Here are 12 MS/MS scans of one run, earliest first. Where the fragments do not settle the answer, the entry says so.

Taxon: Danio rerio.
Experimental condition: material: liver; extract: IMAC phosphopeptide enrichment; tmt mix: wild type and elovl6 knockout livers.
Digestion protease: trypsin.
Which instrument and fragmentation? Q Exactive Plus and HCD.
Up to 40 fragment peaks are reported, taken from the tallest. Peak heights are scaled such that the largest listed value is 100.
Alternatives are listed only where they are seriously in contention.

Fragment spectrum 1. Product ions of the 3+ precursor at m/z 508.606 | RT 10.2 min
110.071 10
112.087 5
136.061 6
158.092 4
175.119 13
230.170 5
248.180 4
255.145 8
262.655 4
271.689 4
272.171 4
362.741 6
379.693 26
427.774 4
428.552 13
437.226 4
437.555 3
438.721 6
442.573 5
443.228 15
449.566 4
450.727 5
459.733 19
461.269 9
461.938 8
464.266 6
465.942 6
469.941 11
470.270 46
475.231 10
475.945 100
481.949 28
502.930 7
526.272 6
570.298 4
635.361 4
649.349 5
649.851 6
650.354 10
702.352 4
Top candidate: [TMT6plex]-RRLS[Phospho]SGGQTPR
How sure: highly likely, 85%
Alternatives: another sequence or form (less likely, 15%)
Chemical formula: C56[13C]4H108N22[15N]O21P; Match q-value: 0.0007; Species: Danio rerio
Ion assignments: 112.087: immonium R-17, 158.092: y1-17, 175.119: y1, 230.170: cleaved tag, 255.145: y2-17, 271.689: b2^2, 272.171: y2, 362.741: b4-98^2, 475.945: prec-98^3, 502.930: prec-17^3, 702.352: y7

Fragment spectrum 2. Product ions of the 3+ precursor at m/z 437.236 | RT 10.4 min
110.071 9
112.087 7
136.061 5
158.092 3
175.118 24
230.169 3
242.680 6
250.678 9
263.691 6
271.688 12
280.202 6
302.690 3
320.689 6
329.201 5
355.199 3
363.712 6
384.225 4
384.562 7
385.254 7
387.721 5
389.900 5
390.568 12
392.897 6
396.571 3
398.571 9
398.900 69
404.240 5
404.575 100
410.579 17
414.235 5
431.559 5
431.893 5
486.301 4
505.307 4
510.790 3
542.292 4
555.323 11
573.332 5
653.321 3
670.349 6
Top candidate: [TMT6plex]-RRDS[Phospho]TPLR
How sure: highly likely, 95%
Alternatives: none found
Chemical formula: C48[13C]4H94N18[15N]O18P; Species: Danio rerio
Ion assignments: 112.087: immonium R-17, 158.092: y1-17, 175.118: y1, 230.169: cleaved tag, 271.688: b2^2, 320.689: b3-17^2, 329.201: b3^2, 363.712: b4-98^2, 385.254: y3, 404.575: prec-98^3, 414.235: b5-98^2, 431.559: prec-17^3, 431.893: prec-17^3 iso1, 486.301: y4, 555.323: y5-98, 670.349: y6-98

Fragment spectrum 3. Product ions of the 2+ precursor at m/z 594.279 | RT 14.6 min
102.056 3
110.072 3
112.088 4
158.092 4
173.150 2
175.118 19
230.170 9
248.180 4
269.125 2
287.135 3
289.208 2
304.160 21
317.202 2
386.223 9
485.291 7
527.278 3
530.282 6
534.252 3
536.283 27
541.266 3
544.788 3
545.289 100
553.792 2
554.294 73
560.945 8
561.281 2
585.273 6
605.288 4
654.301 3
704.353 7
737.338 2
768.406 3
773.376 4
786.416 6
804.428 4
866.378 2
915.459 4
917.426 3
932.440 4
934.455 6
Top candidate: [TMT6plex]-SS[Phospho]VATEER
How sure: almost certain, 98%
Alternatives: none found
Chemical formula: C42[13C]4H80N12[15N]O21P; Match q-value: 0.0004; Species: Danio rerio
Ion assignments: 102.056: immonium E, 112.088: immonium R-17, 158.092: y1-17, 175.118: y1, 230.170: cleaved tag, 287.135: y2-17, 289.208: a1, 304.160: y2, 317.202: b1, 386.223: b2-98, 485.291: b3-98, 534.252: y4, 545.289: prec-98^2, 585.273: prec-18^2, 605.288: y5, 654.301: b4, 704.353: y6, 737.338: b5-18, 773.376: y7-98, 786.416: b6-98, 866.378: b6-18, 915.459: b7-98

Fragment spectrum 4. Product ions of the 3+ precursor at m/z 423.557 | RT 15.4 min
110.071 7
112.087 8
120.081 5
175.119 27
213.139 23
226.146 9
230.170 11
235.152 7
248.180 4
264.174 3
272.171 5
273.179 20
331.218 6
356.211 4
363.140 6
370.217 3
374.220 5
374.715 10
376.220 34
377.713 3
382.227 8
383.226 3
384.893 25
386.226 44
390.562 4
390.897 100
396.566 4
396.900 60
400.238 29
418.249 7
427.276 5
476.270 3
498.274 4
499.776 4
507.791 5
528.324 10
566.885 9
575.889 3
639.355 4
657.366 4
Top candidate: [TMT6plex]-TS[Phospho]PETLRR
How sure: highly likely, 90%
Alternatives: [TMT6plex]-T[Phospho]SPETLRR (less likely, 10%)
Positional isomers that this scan does not fully resolve.
Chemical formula: C47[13C]4H91N15[15N]O19P; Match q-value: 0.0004
Ion assignments, taking the likeliest candidate: 112.087: immonium R-17, 175.119: y1, 230.170: cleaved tag, 264.174: y4-18^2, 273.179: y4^2, 331.218: b1, 377.713: y6-17^2, 386.226: y6^2, 390.897: prec-98^3, 400.238: b2-98, 427.276: y3-17, 528.324: y4-17, 657.366: y5-17

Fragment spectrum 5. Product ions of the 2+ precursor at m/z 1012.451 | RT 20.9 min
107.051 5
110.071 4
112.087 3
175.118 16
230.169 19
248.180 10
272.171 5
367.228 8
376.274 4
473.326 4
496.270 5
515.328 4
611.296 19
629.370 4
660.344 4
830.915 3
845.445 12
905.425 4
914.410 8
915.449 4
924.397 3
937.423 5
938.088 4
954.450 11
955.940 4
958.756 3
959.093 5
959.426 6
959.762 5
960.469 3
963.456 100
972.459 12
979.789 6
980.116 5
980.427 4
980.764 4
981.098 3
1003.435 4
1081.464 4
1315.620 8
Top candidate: [TMT6plex]-HEDGTQS[Phospho]DSENGLGLR
How sure: more likely than not, 65%
Alternatives: [TMT6plex]-HEDGT[Phospho]QSDSENGLGLR (less likely, 35%)
Positional isomers that this scan does not fully resolve.
Species: Danio rerio
Ion assignments, taking the likeliest candidate: 110.071: immonium H, 112.087: immonium R-17, 175.118: y1, 230.169: cleaved tag, 367.228: b1, 496.270: b2, 515.328: y5, 611.296: b3, 629.370: y6, 845.445: y8, 960.469: y9, 963.456: prec-98^2, 1003.435: prec-18^2, 1081.464: b8-98, 1315.620: y13-98

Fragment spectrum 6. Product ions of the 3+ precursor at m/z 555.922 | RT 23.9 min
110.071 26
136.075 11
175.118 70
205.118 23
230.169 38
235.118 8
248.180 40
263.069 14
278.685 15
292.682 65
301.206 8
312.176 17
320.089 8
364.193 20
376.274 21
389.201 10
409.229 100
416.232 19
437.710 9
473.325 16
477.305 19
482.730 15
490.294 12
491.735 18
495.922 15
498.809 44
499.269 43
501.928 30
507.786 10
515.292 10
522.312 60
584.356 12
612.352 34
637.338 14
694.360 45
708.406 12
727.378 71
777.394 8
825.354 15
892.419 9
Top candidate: [TMT6plex]-ADT[Phospho]LDM[Oxidation]GDLPHR
How sure: almost certain, 99%
Alternatives: none found
Chemical formula: C63[13C]4H110N18[15N]O26PS; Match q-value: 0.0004; Species: Danio rerio
Ion assignments: 110.071: immonium H, 175.118: y1, 205.118: y3^2, 230.169: cleaved tag, 235.118: int. PH, 263.069: int. DM[Oxidation], 301.206: b1, 312.176: y2, 320.089: int. DM[Oxidation]G, 409.229: y3, 416.232: b2, 499.269: b3-98, 522.312: y4, 612.352: b4-98, 637.338: y5, 694.360: y6, 727.378: b5-98, 777.394: y7-64, 825.354: b5, 892.419: y8-64

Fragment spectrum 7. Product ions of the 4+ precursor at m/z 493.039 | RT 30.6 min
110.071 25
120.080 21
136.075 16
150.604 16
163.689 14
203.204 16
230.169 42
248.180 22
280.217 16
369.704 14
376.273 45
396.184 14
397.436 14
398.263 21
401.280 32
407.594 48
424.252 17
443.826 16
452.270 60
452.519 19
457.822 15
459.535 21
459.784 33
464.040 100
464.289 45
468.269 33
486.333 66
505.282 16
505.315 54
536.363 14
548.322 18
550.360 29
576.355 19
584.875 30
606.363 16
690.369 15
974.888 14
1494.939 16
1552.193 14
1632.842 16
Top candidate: [TMT6plex]-K[TMT6plex]ITIGQS[Phospho]PTEK[TMT6plex]
How sure: almost certain, 99%
Alternatives: none found
Chemical formula: C76[13C]12H153N17[15N]3O27P; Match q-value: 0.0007; Species: Danio rerio
Ion assignments: 230.169: cleaved tag, 376.273: y1, 401.280: b3^2, 457.822: b4^2, 486.333: b5^2, 505.315: y2, 550.360: b6^2, 584.875: b7-98^2, 606.363: y3

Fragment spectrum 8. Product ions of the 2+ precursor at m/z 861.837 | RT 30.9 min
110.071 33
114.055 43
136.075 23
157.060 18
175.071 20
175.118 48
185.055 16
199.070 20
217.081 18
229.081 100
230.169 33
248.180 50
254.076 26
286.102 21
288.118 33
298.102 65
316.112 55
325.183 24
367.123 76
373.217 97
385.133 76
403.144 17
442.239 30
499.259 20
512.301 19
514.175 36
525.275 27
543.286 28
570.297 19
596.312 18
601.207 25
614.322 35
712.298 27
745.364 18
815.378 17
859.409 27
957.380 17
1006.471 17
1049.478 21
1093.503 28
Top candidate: [Acetyl]-ADSSESFNMATS[Phospho]PTR
How sure: almost certain, 98%
Alternatives: none found
Chemical formula: C66H104N19O31PS; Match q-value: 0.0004; Species: Danio rerio
Ion assignments: 114.055: b1, 157.060: int. SS-18, 175.071: int. SS, 175.118: y1, 199.070: int. SE-18, 217.081: int. SE, 229.081: b2, 288.118: a3, 298.102: b3-18, 316.112: b3, 373.217: y3, 385.133: b4-18, 403.144: b4, 442.239: y4-98, 514.175: b5-18, 543.286: y5-98, 601.207: b6-18, 614.322: y6-98, 712.298: y6, 745.364: y7-98, 859.409: y8-98, 957.380: y8, 1006.471: y9-98, 1093.503: y10-98

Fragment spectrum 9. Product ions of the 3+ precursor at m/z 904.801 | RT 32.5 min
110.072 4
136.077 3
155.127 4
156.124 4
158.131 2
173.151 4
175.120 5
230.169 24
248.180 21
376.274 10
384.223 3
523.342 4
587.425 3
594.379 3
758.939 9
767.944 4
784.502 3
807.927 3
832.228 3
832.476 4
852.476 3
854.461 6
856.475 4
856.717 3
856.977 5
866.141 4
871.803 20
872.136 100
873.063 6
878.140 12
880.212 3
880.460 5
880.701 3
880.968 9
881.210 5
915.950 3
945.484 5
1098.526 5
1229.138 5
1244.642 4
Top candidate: [TMT6plex]-K[TMT6plex]QS[Phospho]K[TMT6plex]EMDEDEMAFK[TMT6plex]
How sure: almost certain, 99%
Alternatives: none found
Chemical formula: C103[13C]16H195N22[15N]4O38PS2; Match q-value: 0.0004; Species: Danio rerio
Ion assignments: 230.169: cleaved tag, 376.274: y1, 523.342: y2, 587.425: b1, 594.379: y3, 758.939: b7-98^2, 784.502: b3-98, 807.927: b7^2, 854.461: y5, 872.136: prec-98^3, 880.968: b9-98^2, 915.950: y11^2, 1098.526: y7

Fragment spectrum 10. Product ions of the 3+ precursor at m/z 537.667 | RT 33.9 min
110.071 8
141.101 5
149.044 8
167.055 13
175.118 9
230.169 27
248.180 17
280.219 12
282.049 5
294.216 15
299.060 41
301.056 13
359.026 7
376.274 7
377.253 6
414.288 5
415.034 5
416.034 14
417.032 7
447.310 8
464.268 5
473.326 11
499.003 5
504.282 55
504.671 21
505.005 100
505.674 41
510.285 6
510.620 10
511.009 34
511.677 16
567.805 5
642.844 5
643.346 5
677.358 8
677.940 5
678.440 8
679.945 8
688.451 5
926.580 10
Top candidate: [TMT6plex]-K[TMT6plex]PS[Phospho]ISLAK[TMT6plex]
How sure: more likely than not, 80%
Alternatives: [TMT6plex]-K[TMT6plex]PSIS[Phospho]LAK[TMT6plex] (less likely, 15%)
Positional isomers that this scan does not fully resolve.
Species: Danio rerio
Ion assignments, taking the likeliest candidate: 230.169: cleaved tag, 294.216: b1^2, 376.274: y1, 377.253: b3-98^2, 447.310: y2, 464.268: y6^2, 504.282: y7-17^2, 505.005: prec-98^3, 926.580: y7-98

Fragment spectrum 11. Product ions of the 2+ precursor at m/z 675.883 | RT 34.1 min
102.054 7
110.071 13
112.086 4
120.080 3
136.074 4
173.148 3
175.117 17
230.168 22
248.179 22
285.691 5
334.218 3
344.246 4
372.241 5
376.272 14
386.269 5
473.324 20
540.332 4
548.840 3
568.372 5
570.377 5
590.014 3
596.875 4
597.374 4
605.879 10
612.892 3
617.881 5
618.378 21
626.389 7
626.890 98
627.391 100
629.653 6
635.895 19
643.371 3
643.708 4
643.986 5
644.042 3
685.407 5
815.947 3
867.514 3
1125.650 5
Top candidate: [TMT6plex]-RLS[Phospho]HLFLR
How sure: highly likely, 90%
Alternatives: none found
Chemical formula: C56[13C]4H101N17[15N]O15P; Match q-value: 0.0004; Species: Danio rerio
Ion assignments: 110.071: immonium H, 112.086: immonium R-17, 120.080: immonium F, 175.117: y1, 230.168: cleaved tag, 386.269: b1, 568.372: b3-98, 626.890: prec-98^2, 627.391: prec-98^2 iso1, 685.407: y5, 867.514: y7-98

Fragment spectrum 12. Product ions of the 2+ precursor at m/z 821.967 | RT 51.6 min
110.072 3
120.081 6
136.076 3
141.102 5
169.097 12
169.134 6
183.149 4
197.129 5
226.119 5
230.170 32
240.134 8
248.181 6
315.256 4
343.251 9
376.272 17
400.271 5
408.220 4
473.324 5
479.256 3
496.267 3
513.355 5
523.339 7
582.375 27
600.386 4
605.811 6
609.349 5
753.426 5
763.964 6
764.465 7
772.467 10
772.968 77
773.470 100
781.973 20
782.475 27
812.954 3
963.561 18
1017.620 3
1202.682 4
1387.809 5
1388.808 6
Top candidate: [TMT6plex]-LGLS[Phospho]PLTEFK[TMT6plex]
How sure: almost certain, 99%
Alternatives: none found
Chemical formula: C68[13C]8H126N13[15N]2O22P; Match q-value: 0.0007; Species: Danio rerio
Ion assignments: 120.081: immonium F, 230.170: cleaved tag, 315.256: a1, 343.251: b1, 376.272: y1, 400.271: b2, 513.355: b3, 523.339: y2, 582.375: b4-98, 753.426: y4, 772.968: prec-98^2, 773.470: prec-98^2 iso1, 812.954: prec-18^2, 963.561: y6, 1202.682: y9-98